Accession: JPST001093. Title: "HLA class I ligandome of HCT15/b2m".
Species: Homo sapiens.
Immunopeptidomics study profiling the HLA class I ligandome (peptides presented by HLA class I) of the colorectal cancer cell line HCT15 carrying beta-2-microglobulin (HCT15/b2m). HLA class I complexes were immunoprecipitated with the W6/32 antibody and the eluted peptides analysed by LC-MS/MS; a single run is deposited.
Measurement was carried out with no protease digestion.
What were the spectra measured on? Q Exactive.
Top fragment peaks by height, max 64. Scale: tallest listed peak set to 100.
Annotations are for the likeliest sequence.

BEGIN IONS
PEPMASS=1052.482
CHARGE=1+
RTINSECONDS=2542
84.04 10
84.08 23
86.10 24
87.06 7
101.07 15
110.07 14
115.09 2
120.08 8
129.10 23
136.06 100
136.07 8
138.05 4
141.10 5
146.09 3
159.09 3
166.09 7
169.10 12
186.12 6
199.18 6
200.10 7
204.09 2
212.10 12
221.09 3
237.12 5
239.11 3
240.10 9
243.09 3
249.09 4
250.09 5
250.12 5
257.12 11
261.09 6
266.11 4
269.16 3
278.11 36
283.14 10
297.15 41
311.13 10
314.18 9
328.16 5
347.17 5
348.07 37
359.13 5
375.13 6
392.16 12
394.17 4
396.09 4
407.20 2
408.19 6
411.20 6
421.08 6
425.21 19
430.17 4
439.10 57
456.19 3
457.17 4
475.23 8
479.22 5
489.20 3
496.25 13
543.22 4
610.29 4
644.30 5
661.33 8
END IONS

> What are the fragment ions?
imm. Q-17: 84.04
a1: 87.06
imm. Q: 101.07
imm. F: 120.08
imm. Y: 136.07
y1: 166.09
y2: 237.12
a2: 250.12
b2: 278.11
y3-18: 347.17
b3: 392.16
y4-18: 475.23
b4: 489.20
b5-17: 543.22
y6-17: 644.30
y6: 661.33

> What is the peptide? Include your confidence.
NYNPAQQAF - secure

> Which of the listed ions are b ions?
b2, b3 and b4.

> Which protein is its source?
CCR4-NOT transcription complex subunit 2 (CNOT2, Q9NZN8), residues 532 to 540.

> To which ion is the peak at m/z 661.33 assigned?
m/z 661.33 corresponds to y6, i.e. the last 6 residues (PAQQAF), charge 1+.

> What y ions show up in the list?
y1, y2 and y6.